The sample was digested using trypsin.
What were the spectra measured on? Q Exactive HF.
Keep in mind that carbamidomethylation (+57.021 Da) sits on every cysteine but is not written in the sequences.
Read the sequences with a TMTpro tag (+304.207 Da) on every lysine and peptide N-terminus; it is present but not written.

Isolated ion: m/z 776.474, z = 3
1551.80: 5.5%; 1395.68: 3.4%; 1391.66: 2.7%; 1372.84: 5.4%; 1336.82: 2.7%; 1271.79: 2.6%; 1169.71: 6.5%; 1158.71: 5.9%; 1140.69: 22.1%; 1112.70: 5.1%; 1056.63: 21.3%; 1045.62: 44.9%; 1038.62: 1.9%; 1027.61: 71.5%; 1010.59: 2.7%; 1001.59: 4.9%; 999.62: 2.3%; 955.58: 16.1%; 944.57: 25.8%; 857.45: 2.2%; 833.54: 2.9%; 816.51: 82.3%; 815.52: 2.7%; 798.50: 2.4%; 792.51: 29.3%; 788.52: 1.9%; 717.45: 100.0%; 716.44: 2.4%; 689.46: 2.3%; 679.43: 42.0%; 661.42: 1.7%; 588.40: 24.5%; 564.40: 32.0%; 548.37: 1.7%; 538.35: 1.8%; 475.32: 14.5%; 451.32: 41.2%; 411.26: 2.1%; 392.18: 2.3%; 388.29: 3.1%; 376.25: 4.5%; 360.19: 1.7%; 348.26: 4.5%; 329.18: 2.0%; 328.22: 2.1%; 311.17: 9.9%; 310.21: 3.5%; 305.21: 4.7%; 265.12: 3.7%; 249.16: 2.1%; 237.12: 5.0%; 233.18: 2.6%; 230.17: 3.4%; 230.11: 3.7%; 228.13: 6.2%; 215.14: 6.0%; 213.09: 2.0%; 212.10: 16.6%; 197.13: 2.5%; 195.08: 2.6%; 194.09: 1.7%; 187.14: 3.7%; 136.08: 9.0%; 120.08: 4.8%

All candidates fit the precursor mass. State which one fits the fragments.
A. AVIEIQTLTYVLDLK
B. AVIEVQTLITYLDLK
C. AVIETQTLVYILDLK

AVIEVQTLITYLDLK, labeled B. Series b and y, matched ions: 8 for A, 17 for B and 8 for C.

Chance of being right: 99%
Fragment ions:
* 136.08 = immonium Y
* 187.14 = internal TL-28
* 197.13 = internal TL-18
* 212.10 = internal QT-18
* 215.14 = internal TL
* 228.13 = internal VQ
* 230.11 = internal QT
* 237.12 = internal TY-28
* 265.12 = internal TY
* 305.21 = whole tag
* 310.21 = internal TLI-18
* 311.17 = internal VQT-18
* 328.22 = internal TLI
* 329.18 = internal VQT
* 348.26 = a1
* 376.25 = b1
* 392.18 = internal YLD
* 451.32 = y1
* 475.32 = b2
* 564.40 = y2
* 588.40 = b3
* 661.42 = y3-18
* 679.43 = y3
* 689.46 = a4
* 717.45 = b4
* 788.52 = a5
* 792.51 = y4
* 798.50 = b5-18
* 816.51 = b5
* 944.57 = b6
* 955.58 = y5
* 1027.61 = b7-18
* 1038.62 = y6-18
* 1045.62 = b7
* 1056.63 = y6
* 1140.69 = b8-18
* 1158.71 = b8
* 1169.71 = y7
* 1271.79 = b9
* 1372.84 = b10